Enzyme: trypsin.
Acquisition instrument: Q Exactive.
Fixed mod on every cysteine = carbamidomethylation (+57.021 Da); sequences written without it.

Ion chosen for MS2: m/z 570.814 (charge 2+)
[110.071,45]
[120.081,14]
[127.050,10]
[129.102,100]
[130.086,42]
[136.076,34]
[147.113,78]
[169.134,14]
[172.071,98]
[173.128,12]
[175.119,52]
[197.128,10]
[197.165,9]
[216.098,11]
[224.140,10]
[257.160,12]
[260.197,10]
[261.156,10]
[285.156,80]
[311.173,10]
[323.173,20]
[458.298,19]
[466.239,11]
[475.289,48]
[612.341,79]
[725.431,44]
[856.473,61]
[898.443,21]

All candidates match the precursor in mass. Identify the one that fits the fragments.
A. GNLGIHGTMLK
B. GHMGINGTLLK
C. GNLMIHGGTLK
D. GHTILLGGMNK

(C)
Number of matched b and y ions: 5 for A, 2 for B, 8 for C and 2 for D.

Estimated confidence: 99%
Peak assignments:
mz,ion
110.071,Imm-H
129.102,y1-H2O
130.086,y1-NH3
147.113,y1
172.071,b2
216.098,internal-GGT
257.160,a3
260.197,y2
285.156,b3
475.289,y5
612.341,y6
725.431,y7
856.473,y8